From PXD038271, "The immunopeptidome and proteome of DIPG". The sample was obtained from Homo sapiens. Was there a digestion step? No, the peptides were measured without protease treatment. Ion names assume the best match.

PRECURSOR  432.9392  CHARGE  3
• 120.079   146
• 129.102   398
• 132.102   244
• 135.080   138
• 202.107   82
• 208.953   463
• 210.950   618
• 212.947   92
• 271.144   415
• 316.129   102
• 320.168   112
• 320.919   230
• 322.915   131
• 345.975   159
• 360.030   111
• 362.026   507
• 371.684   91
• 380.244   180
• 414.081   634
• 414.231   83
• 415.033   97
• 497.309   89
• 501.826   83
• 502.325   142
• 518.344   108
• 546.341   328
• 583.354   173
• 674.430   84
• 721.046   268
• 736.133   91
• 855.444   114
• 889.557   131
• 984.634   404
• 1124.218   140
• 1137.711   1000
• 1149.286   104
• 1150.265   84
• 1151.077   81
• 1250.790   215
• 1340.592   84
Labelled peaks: 132.102 y1 +L, 320.168 b2 +YR, 546.341 b4 +LL, 674.430 b5 +K, 889.557 b7 +SK, 501.826 b8++ +L, 583.354 b9++ +Y, 984.634 b8-H2O, 518.344 a4
ID: YRLLKSKLYL (confidence 99%)
Modifications: none | Elemental formula: C63H105N15O14 | Mass error: -0.6 ppm | Backbone bonds with an ion: 6 of 9 | Protein: Microsomal glutathione S-transferase 1 (MGST1, P10620) | Residues: 146-155 | Protein's organism: Homo sapiens | Measured neutral mass: 1295.796 Da | Residues the ladder does not order: Y1-R2, S6-K7